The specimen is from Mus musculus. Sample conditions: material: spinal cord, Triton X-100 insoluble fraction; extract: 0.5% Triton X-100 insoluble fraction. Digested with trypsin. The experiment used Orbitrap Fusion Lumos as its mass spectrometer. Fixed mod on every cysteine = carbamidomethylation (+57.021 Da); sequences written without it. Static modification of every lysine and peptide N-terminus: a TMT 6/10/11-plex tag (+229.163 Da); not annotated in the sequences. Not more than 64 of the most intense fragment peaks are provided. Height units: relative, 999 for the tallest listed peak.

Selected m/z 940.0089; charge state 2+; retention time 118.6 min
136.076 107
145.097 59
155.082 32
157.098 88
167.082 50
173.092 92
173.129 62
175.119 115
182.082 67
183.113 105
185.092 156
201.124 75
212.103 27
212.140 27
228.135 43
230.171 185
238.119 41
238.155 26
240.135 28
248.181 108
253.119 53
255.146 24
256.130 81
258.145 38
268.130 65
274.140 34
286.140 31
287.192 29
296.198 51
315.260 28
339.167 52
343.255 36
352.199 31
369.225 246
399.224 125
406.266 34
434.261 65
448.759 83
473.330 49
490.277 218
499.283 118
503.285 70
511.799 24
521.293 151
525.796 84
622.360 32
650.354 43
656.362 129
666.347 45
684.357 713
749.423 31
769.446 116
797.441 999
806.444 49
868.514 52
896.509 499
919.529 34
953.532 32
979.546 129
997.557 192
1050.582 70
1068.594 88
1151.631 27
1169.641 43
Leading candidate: GFSYLVTATTTVGVAY (99%)
Explained intensity: 69%
Cleavages seen: 11 of 15
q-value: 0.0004
Protein's organism: Mus musculus
Neutral mass: 1878.003 Da
Peptide ends: one end was not made by the enzyme
Order taken from the database: T10-V14
Fragment annotation: {"182.082": "y1", "253.119": "y2", "287.192": "b1", "434.261": "b2", "521.293": "b3", "684.357": "b4", "797.441": "b5", "896.509": "b6", "997.557": "b7", "1068.594": "b8", "1169.641": "b9", "503.285": "b3-H2O", "666.347": "b4-H2O", "979.546": "b7-H2O", "1050.582": "b8-H2O", "1151.631": "b9-H2O", "406.266": "a2", "656.362": "a4", "769.446": "a5", "868.514": "a6", "145.097": "int TA-CO", "155.082": "int TA-H2O", "157.098": "int VG", "173.092": "int TA", "173.129": "int VT-CO", "183.113": "int VT-H2O", "201.124": "int VT", "228.135": "int GVA", "240.135": "int TVG-H2O", "256.130": "int TAT-H2O", "258.145": "int TVG", "274.140": "int TAT", "136.076": "Y immonium", "230.171": "intact tag"}